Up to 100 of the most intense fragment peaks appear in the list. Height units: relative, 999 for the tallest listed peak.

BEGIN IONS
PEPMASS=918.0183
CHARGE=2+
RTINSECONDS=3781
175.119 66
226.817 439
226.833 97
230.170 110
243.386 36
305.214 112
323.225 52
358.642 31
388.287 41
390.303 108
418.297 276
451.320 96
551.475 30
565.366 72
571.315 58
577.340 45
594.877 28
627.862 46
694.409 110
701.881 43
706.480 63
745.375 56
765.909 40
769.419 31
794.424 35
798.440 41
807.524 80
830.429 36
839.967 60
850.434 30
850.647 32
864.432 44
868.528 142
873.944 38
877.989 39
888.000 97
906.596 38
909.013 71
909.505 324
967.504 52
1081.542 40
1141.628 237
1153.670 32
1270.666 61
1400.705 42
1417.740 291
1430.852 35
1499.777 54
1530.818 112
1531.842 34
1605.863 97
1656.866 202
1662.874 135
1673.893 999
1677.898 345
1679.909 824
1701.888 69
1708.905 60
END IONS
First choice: [+304.2071]-LFEGSENFK[+304.2071]R, 99%
Intensity explained: 30% | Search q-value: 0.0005 | Neutral mass: 1834.022 Da | Residues the ladder does not order: G4-E6, F8-K9
Fragment matches: 909.505: p-NH3^2+, 1417.740: y9, 418.297: b1, 1141.628: y7, 868.528: y4, 305.214: tag ion, 694.409: b3, 390.303: a1, 565.366: b2, 909.013: p-H2O^2+, 175.119: y1, 1270.666: y8, 571.315: y7^2+, 967.504: b6, 1400.705: y9-NH3, 1081.542: b7

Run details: Proteins were proteolysed with trypsin. Acquisition was done on Orbitrap Fusion Lumos.